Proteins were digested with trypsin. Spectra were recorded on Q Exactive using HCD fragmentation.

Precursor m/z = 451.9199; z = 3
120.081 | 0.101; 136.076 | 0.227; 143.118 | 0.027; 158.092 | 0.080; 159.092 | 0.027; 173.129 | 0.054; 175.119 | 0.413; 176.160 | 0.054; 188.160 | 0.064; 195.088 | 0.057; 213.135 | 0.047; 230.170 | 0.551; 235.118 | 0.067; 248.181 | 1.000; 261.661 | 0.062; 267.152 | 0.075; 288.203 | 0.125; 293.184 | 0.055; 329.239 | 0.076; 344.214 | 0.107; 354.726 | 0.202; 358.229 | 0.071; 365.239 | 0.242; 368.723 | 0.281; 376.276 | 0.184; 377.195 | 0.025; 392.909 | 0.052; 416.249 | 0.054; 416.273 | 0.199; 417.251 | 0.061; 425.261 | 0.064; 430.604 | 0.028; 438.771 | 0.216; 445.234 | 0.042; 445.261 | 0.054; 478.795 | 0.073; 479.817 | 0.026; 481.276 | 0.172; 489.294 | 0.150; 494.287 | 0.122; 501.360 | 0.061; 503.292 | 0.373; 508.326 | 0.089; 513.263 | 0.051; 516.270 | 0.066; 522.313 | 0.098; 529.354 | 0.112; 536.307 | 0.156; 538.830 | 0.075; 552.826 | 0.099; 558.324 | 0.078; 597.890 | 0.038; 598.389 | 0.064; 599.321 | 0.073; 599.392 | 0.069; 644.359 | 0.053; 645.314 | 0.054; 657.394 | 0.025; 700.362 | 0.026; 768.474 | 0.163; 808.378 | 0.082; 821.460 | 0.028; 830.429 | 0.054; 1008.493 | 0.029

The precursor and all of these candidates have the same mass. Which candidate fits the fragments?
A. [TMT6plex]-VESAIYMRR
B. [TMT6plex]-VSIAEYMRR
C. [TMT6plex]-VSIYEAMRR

Answer: C

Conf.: probable, 95%
Annotation: 175.119 [y1+ +R], 267.152 [y4++ +AMR], 513.263 [y8++], 329.239 [b1+ +[TMT6plex]-V], 416.273 [b2+ +S], 529.354 [b3+ +I], 821.460 [b5+ +YE], 158.092 [y1-NH3+], 445.234 [y3-NH3+], 516.270 [y4-NH3+], 645.314 [y5-NH3+], 808.378 [y6-NH3+], 1008.493 [y8-NH3+], 501.360 [a3+], 136.076 [imm Y], 230.170 [whole tag]